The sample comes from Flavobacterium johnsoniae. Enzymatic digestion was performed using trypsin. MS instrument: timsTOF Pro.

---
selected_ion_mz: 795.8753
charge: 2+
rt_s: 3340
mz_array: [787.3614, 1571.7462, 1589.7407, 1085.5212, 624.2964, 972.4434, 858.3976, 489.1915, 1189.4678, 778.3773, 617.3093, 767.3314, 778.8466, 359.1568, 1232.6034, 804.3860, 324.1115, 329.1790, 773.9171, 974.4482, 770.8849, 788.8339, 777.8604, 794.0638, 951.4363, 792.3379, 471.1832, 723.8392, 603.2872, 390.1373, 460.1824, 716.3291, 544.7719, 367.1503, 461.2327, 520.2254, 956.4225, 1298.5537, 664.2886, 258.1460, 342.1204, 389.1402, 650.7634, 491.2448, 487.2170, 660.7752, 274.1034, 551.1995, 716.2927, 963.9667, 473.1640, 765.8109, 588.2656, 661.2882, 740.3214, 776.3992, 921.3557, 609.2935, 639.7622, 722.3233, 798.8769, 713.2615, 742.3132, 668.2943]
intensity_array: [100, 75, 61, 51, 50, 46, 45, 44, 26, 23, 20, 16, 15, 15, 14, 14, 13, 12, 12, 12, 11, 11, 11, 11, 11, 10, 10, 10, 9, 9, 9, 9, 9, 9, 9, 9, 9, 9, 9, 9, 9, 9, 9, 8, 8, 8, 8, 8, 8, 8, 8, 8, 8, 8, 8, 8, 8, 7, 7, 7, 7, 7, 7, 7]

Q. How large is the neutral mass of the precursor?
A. 1589.736 Da = 2 × (m/z − 1.00728).

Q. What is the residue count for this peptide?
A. 13 residues.

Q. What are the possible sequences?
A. QTEFLNAYYDAQK, 99%

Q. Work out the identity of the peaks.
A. [(258.1460, "y2-NH3"), (329.1790, "y3-NH3"), (359.1568, "b3"), (461.2327, "y4"), (489.1915, "b4-NH3"), (624.2964, "y5"), (716.3291, "b6-NH3"), (787.3614, "y6"), (804.3860, "b7"), (858.3976, "y7"), (972.4434, "y8"), (1085.5212, "y9"), (1232.6034, "y10"), (1298.5537, "b11-H2O")]